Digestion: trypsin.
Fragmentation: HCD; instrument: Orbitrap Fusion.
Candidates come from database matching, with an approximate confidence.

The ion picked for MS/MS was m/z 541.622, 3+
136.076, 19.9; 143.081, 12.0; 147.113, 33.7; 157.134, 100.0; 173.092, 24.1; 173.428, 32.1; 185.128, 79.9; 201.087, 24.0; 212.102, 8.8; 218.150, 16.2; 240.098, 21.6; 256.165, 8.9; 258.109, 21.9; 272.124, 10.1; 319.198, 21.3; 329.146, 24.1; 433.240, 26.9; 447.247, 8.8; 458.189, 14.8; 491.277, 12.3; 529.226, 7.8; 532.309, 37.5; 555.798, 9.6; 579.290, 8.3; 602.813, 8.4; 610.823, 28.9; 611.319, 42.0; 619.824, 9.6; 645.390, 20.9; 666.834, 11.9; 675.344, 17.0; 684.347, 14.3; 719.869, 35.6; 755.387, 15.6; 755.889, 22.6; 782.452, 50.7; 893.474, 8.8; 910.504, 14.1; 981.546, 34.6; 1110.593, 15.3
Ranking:
1. LAAEQEAQHIVNTAK: very strong, 99%
Modifications: none
Elemental formula: C69H115N21O24
Calculated mass: 1621.8424 Da
Bond coverage: 14 of 14
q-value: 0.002
Peak labels: 147.113 is y1 | 218.150 is y2 | 319.198 is y3 | 433.240 is y4 | 532.309 is y5 | 645.390 is y6 | 782.452 is y7 | 910.504 is y8 | 981.546 is y9 | 491.277 is y9^2+ | 1110.593 is y10 | 555.798 is y10^2+ | 619.824 is y11^2+ | 684.347 is y12^2+ | 719.869 is y13^2+ | 755.387 is y14^2+ | 185.128 is b2 | 256.165 is b3 | 447.247 is y8-NH3^2+ | 610.823 is y11-H2O^2+ | 611.319 is y11-NH3^2+ | 675.344 is y12-H2O^2+ | 157.134 is a2 | 143.081 is int. AA | 173.092 is int. TA | 201.087 is int. AE | 240.098 is int. EQ-H2O | 258.109 is int. EQ | 272.124 is int. AAE | 329.146 is int. AEQ | 458.189 is int. AEQE | 755.889 is y14^2+ M+1